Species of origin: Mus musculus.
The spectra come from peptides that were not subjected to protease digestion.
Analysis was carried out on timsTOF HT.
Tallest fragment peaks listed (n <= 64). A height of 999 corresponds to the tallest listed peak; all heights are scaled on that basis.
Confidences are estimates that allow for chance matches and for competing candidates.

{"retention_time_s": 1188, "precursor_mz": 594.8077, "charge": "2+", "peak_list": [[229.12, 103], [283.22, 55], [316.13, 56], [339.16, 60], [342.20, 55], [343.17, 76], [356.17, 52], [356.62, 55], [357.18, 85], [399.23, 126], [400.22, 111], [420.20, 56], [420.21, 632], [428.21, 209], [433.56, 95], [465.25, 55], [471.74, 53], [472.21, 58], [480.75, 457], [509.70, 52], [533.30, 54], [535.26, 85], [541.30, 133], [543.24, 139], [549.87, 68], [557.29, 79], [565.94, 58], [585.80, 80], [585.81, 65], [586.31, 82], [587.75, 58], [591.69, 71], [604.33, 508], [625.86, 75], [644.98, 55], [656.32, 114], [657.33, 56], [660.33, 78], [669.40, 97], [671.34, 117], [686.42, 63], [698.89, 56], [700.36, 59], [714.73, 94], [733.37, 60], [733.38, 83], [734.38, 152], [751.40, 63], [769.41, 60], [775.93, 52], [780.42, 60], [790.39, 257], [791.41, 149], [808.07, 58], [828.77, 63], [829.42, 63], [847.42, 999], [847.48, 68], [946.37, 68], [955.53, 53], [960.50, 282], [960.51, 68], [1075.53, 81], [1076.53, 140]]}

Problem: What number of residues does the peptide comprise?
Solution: 12 residues long.

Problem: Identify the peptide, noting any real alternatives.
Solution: IDLGGEAIKGSE (confidence 99%)

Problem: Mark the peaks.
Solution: b(2)+ 229.12; b(3)+ 342.20; int. LGGE 357.18; b(4)+ 399.23; y(4)+ 420.21; y(10)-H2O++ 471.74; y(10)++ 480.75; y(5)+ 533.30; parent-H2O++ 585.81; parent-NH3++ 586.31; y(6)+ 604.33; b(7)+ 656.32; y(7)+ 733.37; b(8)-H2O+ 751.40; b(8)+ 769.41; y(8)+ 790.39; y(9)-H2O+ 829.42; y(9)+ 847.42; y(10)+ 960.50; y(11)+ 1075.53

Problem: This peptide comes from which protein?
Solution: Pancreatic alpha-amylase 2a5 (Amy2a5, P00688), residues 247 to 258; the same sequence is also encoded elsewhere (other genes: 1).

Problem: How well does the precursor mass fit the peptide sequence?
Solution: -2.1 ppm, based on a calculated m/z of 594.8090.

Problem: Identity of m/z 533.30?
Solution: m/z 533.30, ion y(5)+, the last 5 residues (IKGSE), charge 1+.

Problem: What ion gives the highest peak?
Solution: The ion y(9)+ gives the peak at m/z 847.42; it corresponds to the last 9 residues (GGEAIKGSE), charge 1+.